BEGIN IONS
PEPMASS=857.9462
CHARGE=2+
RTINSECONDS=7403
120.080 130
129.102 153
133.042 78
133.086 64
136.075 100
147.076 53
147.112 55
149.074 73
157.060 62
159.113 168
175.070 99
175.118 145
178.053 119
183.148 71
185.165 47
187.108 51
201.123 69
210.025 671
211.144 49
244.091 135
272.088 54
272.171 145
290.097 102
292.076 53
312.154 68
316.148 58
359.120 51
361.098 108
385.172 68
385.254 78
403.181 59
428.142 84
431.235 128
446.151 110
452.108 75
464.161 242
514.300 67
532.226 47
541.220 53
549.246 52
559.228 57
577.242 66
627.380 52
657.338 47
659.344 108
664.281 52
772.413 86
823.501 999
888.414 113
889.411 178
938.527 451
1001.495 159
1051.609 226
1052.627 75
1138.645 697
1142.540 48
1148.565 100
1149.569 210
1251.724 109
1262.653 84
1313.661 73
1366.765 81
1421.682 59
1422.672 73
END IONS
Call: SSSSDISIDPVIELPR, very strong, 99%
Modified residues: none
Molecular formula: C73H123N19O28
Precursor error: -0.4 ppm
Share of listed intensity explained: 54%
Bond coverage: 12 of 15
Protein match: Hydroxyproline O-arabinosyltransferase 1 (HPAT1, Q8W4E6)
Protein's organism: Arabidopsis thaliana
Observed mass: 1713.878 Da
Order not fixed by the main ion series: P10-V11
Labelled peaks: 175.118 is y1, 272.171 is y2, 385.254 is y3, 514.300 is y4, 627.380 is y5, 823.501 is y7, 938.527 is y8, 1051.609 is y9, 1138.645 is y10, 1251.724 is y11, 1366.765 is y12, 175.070 is b2, 464.161 is b5, 577.242 is b6, 664.281 is b7, 157.060 is b2-H2O, 244.091 is b3-H2O, 446.151 is b5-H2O, 559.228 is b6-H2O, 147.076 is a2, 549.246 is a6, 183.148 is internal LP-CO, 201.123 is internal IS, 211.144 is internal LP, 272.088 is internal SSD-H2O, 290.097 is internal SSD, 312.154 is internal DPV, 316.148 is internal SDI, 403.181 is internal SSDI
Probably co-isolated: MC[+57.0215]C[+57.0215]LFINDLDAGAGR, charge 2, m/z 856.88; its peaks: 292.076 is b2, 431.235 is y5, 452.108 is b3, 659.344 is y7, 888.414 is y9, 1001.495 is y10, 1148.565 is y11, 1421.682 is y13

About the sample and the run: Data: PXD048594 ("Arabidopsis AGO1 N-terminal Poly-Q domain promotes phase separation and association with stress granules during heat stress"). Biological source: Arabidopsis thaliana. Sample details: material: seedlings, GFP immunoprecipitate. For digestion, trypsin was used. Measured on Q Exactive Plus.